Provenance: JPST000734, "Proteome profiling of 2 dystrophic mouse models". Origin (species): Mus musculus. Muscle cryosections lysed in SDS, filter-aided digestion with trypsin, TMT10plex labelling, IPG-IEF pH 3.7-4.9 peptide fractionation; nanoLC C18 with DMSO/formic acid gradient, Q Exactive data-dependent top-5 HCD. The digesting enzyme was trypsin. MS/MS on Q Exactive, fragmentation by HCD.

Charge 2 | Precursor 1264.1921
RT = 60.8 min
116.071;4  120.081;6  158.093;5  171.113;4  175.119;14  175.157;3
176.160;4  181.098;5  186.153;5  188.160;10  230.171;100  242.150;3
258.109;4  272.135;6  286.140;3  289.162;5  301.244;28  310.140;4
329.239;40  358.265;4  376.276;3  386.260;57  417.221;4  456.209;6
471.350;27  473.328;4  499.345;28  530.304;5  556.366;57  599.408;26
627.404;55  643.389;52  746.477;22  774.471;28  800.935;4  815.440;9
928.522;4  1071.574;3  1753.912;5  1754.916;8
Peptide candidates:
1) [+229.1629]-VGIGAFPTEQINE[+14.0157]IGDLLQNR | 0.75
2) [+229.1629]-VGIGAFPTE[+14.0157]QINEIGDLLQNR | 0.10
Protein's organism: Mus musculus
Fragment annotation (first sequence):
mz,ion
175.119,y1
289.162,y2
417.221,y3
530.304,y4
643.389,y5
815.440,y7
928.522,y8
1071.574,y9
1753.912,y15
329.239,b1
386.260,b2
499.345,b3
556.366,b4
627.404,b5
774.471,b6
158.093,y1-NH3
272.135,y2-NH3
301.244,a1
358.265,a2
471.350,a3
599.408,a5
746.477,a6
171.113,GI internal
242.150,QI internal
258.109,EQ internal
286.140,IGD internal
456.209,PTEQ internal
120.081,immonium F
230.171,intact tag
1754.916,y15 isotope